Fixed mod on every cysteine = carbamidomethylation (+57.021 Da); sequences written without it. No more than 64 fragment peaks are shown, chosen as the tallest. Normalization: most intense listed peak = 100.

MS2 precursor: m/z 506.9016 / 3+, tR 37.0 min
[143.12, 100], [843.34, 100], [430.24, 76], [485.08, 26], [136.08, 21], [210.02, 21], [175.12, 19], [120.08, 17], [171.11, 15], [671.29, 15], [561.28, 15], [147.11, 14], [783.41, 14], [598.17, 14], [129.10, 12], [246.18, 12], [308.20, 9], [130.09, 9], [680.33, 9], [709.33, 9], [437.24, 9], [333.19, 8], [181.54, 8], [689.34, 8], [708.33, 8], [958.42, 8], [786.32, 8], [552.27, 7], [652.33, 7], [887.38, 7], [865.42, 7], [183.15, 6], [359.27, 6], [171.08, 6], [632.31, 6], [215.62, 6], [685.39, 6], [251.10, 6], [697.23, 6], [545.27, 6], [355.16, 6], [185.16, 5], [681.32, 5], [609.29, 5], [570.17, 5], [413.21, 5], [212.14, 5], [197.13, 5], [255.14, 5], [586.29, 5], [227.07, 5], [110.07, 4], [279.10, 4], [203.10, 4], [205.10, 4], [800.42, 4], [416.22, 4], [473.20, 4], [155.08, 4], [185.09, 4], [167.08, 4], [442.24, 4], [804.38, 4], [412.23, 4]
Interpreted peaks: 136.08 = imm. Y; 175.12 = y1; 215.62 = y4^2; 251.10 = a2; 279.10 = b2; 308.20 = PPL internal; 333.19 = y3; 412.23 = y4-H2O; 413.21 = y4-NH3; 430.24 = y4; 437.24 = PPLE internal; 473.20 = b4; 552.27 = PPLED internal; 561.28 = y5; 586.29 = b5; 609.29 = PPLEDG internal; 632.31 = y6; 689.34 = y7; 887.38 = b8; 958.42 = b9
Matches:
1. YDPPLEDGAMPSAR (99%)
PTMs: none
Elemental formula: C65H99N17O23S
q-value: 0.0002
Protein: F-actin-capping protein subunit beta (Capzb, P47757)
Taxon: Mus musculus
Neutral mass: 1517.683 Da
Residues whose order the peaks leave open: Y1-D2, E6-D7, S12-A13

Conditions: Species: Mus musculus. The sample: material: liver extracellular matrix scaffold; genotype: wild type (Mfap2+/+ littermate); treatment: carbon tetrachloride (CCl4) injection; time: 8 weeks of CCl4; extract: decellularized insoluble matrix, in-solution digest. Digestion: trypsin. The fragmentation method was HCD, and the measurements were made on LTQ Orbitrap Elite.